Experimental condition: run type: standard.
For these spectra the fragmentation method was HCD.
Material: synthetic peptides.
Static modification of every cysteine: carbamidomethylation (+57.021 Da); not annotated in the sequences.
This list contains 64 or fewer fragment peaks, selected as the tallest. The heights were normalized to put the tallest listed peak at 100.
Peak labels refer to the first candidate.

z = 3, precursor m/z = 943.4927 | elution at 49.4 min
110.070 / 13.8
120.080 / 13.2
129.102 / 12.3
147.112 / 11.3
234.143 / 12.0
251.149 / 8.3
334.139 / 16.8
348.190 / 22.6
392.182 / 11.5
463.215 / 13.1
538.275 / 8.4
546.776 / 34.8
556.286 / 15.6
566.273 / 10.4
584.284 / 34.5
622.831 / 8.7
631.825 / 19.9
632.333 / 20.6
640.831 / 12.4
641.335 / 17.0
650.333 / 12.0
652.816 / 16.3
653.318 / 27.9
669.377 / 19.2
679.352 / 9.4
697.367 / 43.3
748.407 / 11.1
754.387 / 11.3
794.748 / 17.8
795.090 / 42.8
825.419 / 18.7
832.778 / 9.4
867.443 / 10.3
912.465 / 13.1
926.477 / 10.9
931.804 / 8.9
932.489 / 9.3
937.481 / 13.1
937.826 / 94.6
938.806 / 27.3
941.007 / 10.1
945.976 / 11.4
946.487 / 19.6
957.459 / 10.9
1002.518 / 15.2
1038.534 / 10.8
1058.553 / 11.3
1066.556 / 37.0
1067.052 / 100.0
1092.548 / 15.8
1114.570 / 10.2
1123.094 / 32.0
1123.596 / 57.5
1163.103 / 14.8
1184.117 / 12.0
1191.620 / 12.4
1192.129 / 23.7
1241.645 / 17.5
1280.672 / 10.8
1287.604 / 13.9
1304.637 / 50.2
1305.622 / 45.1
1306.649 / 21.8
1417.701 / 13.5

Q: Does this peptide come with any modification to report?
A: None.

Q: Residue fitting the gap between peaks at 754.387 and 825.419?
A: gap=71.032; residue=alanine (A); residue mass=71.037

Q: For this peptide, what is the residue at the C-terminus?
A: Lysine, written K.

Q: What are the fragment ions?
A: y_1 +K (147.112) | y_2 +S (234.143) | y_3 +N (348.190) | y_4 +D (463.215) | y_9 (1092.548) | y_9++ (546.776) | y_11 +PD (1304.637) | y_11++ (652.816) | y_12 +L (1417.701) | y_17++ (945.976) | y_18++ +L (1002.518) | y_20++ +GA (1066.556) | y_21++ +L (1123.094) | y_22++ +H (1191.620) | b_3 +EGF (334.139) | b_5 +LH (584.284) | b_6 +L (697.367) | b_7 +G (754.387) | b_8 +A (825.419) | y_1-H2O (129.102) | y_11-NH3 (1287.604) | y_21-NH3++ (1114.570) | b_5-H2O (566.273) | b_6-H2O (679.352) | b_13-H2O (1280.672) | b_13-H2O++ (640.831) | a_5 (556.286) | p-H2O+++ (937.481) | p-NH3+++ (937.826) | LH internal (251.149) | Imm-H (110.070) | Imm-F (120.080) | b_13-H2O++ isotope (641.335) | y_21++ isotope (1123.596) | y_22++ isotope (1192.129)

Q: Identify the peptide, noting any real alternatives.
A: EGFLHLGALGTTTLLPDTRCLVDNSK
Estimated probability: 99%
Also possible: n/a

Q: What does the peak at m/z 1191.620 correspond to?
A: m/z 1191.620 corresponds to y_22++, i.e. the last 22 residues (HLGALGTTTLLPDTRCLVDNSK), charge 2+.

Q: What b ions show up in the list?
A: b3, b5, b6, b7 and b8.

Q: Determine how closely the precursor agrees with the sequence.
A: Expected m/z 943.4919; deviation +0.9 ppm.

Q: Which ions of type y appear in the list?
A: y1, y2, y3, y4, y9, y11, y12, y17, y18, y20, y21 and y22.